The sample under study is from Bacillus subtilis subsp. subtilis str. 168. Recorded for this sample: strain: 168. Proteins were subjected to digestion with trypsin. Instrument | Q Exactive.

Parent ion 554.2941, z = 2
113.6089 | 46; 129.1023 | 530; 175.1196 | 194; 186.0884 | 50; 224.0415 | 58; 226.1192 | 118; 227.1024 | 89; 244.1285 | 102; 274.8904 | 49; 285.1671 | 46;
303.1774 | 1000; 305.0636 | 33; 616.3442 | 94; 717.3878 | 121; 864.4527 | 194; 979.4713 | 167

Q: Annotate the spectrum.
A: 175.1196 -> y1 +R, 303.1774 -> y2 +Q, 616.3442 -> y5 +VVD, 717.3878 -> y6 +T, 864.4527 -> y7 +F, 979.4713 -> y8 +D, 244.1285 -> b2 +KD, 285.1671 -> y2-H2O, 226.1192 -> b2-H2O, 227.1024 -> b2-NH3

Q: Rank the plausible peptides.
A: KDFTVVDQR
Assignment confidence: 0.99

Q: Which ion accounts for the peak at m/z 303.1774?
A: mz=303.1774; ion=y2; description=the last 2 residues (QR), charge 1+

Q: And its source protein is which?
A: GTP pyrophosphokinase YjbM (yjbM, O31611), residues 97 to 105.

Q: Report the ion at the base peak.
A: mz=303.1774; ion=y2; description=the last 2 residues (QR), charge 1+